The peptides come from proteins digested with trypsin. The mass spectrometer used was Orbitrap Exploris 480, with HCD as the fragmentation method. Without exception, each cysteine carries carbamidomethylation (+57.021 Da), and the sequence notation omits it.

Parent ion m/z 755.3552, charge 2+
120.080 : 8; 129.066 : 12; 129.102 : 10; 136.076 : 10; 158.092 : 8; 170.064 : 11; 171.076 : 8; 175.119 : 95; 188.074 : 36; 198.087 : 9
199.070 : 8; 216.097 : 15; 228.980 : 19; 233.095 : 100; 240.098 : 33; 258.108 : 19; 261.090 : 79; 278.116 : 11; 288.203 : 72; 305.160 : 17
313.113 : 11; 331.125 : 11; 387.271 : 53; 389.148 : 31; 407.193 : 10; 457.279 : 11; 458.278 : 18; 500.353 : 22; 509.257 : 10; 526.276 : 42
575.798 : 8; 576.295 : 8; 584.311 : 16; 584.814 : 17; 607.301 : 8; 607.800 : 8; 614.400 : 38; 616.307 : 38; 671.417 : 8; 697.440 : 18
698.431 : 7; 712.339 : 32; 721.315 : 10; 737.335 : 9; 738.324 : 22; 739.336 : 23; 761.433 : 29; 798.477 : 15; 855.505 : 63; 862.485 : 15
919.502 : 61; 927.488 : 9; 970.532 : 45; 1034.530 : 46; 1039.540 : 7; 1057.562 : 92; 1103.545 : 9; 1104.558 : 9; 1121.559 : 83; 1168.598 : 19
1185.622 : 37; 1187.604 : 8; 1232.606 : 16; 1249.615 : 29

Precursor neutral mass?
1508.696 Da. Working: subtract the proton mass 1.00728 from the m/z, then multiply by 2.

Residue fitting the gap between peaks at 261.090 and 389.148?
It works out to 128.058, which fits glutamine (Q) (residue mass 128.059).

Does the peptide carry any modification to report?
Yes, the peptide bears oxidation on M8.

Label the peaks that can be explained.
- y1, 175.119
- y2, 288.203
- y3, 387.271
- y4, 500.353
- y5, 614.400
- y6, 761.433
- y7, 862.485
- y8, 919.502
- y9, 1034.530
- y10, 1121.559
- y11, 1249.615
- b2, 261.090
- b3, 389.148
- y1-NH3, 158.092
- y6-CH4SO, 697.440
- y7-CH4SO, 798.477
- y8-CH4SO, 855.505
- y9-CH4SO, 970.532
- y9-NH3^2, 509.257
- y10-CH4SO, 1057.562
- y10-H2O, 1103.545
- y11-CH4SO, 1185.622
- y11-H2O^2, 616.307
- a2, 233.095
- internal QS-H2O, 198.087
- internal QS, 216.097
- internal EQ-H2O, 240.098
- internal EQ, 258.108
- internal QSD-H2O, 313.113
- internal QSD, 331.125

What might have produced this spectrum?
* MEQSDGTM[Oxidation]NLVLR (confidence 99%)